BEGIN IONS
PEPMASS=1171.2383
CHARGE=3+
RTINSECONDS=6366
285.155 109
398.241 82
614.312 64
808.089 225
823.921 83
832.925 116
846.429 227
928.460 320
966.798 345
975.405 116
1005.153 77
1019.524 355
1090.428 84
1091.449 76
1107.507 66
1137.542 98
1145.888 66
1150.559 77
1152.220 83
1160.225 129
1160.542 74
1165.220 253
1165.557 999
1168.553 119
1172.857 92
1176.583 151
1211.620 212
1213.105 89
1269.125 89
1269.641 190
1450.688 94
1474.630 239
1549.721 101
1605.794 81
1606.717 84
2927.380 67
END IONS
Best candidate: NGLLTDDMDDLRDFQVPYARPAEEVKGYQR (prob. 60%) / anything else (prob. 40%)
Marked peaks: 285.155 (b3), 398.241 (b4), 614.312 (b6), 823.921 (y14-NH3^2+), 975.405 (b9), 1019.524 (y17^2+), 1090.428 (b10), 1165.220 (precursor-H2O^3+), 1165.557 (precursor-NH3^3+), 1168.553 (b20^2+), 1176.583 (y10), 1211.620 (y20^2+), 1269.125 (y21^2+), 1474.630 (b13)

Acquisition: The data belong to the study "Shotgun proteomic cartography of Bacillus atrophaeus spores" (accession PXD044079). Source organism: Bacillus atrophaeus ATCC 9372. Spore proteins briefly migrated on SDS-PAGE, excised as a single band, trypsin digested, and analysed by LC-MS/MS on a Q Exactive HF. Conditions of this sample: strain: ATCC 9372; material: spores; extract: SDS-PAGE single band, trypsin digest. Protease: trypsin. The instrument was Q Exactive HF.